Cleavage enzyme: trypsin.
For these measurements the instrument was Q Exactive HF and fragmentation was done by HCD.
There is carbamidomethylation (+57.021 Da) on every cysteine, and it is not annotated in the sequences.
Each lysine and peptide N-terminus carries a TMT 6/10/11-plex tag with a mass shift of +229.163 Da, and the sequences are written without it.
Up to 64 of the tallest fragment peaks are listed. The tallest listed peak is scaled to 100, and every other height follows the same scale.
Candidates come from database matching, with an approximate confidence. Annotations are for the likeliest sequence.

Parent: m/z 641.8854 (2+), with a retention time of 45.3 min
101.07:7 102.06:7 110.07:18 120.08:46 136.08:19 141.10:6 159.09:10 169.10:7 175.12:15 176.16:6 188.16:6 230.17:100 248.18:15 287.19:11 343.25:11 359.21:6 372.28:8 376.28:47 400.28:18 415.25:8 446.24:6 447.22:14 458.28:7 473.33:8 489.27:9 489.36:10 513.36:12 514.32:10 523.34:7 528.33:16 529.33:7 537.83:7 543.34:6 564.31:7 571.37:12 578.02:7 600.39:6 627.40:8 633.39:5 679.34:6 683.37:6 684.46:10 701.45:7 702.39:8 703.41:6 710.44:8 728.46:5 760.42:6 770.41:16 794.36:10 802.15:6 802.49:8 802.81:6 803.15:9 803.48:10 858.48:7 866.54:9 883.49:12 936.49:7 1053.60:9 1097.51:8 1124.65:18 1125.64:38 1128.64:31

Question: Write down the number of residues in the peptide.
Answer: Number of residues: 7.

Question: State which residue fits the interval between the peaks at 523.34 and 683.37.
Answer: Taking the difference yields 160.03, in agreement with cysteine (C) with carbamidomethylation, residue mass 160.03.

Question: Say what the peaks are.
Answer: y1 +K = 376.28, y2 +F = 523.34, y3 +C = 683.37, b1 +I = 343.25, b4 +SGL = 600.39, b5 +C = 760.42, F immonium = 120.08, cleaved tag = 230.17

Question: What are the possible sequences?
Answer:
#1 ISGLCFK	highly likely

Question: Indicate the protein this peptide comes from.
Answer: Otogelin-like (Otogl, F1LY16), residues 1569 to 1575.

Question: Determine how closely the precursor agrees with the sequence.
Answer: Calculated m/z 641.8833 implies an error of +3.3 ppm.

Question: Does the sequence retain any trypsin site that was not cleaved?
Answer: Missed sites: 0.